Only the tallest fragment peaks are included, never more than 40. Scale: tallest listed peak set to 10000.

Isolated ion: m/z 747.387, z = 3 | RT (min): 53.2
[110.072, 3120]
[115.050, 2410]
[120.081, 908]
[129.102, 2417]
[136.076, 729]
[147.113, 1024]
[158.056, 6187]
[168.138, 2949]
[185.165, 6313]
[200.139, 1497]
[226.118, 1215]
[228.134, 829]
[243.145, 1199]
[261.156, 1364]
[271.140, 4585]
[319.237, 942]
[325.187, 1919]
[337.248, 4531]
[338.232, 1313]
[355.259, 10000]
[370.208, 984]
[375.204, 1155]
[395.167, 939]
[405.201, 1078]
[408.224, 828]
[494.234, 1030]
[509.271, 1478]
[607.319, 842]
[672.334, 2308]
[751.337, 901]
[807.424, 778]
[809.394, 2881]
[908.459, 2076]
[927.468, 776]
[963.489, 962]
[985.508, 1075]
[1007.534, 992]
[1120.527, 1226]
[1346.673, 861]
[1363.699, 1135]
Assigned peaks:
147.113  y1+ +K
261.156  y2+ +N
408.224  y3+ +F
509.271  y4+ +T
672.334  y5+ +Y
809.394  y6+ +H
405.201  y6++
908.459  y7+ +V
1007.534  y8+ +V
1363.699  y11+ +QDI
807.424  y13++ +HI
985.508  y16++ +VEQ
158.056  b1+ +[Carbamyl]-N
271.140  b2+ +L
370.208  b3+ +V
129.102  y1-H2O+
1346.673  y11-NH3+
927.468  y15-NH3++
243.145  a2+
395.167  internal EQH
494.234  internal VEQH
110.072  immonium H
120.081  immonium F
136.076  immonium Y
Suggested sequence: [Carbamyl]-NLVEQHIQDIVVHYTFNK - highly likely
Calculated mass: 2239.1386 Da
Intensity explained: 51%
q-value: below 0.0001
Species: Mus musculus

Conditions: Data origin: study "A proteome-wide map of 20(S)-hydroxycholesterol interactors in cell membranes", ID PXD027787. Sample source (organism): Mus musculus. A biotinylated, photoreactive chemoproteomics probe mimicking the osteogenic oxysterol 20(S)-hydroxycholesterol was used to map its protein interactors in membranes of living mouse fibroblasts. Probe pulldowns with competition by 20(S)-hydroxycholesterol and related sterols were quantified by TMT multiplexing or label-free analysis. Recorded for this sample: strain: NIH3T3; material: cell lysate; extract: biotinylated 20(S)-hydroxycholesterol probe pulldown. Digestion protease: trypsin. The spectra were recorded with HCD fragmentation.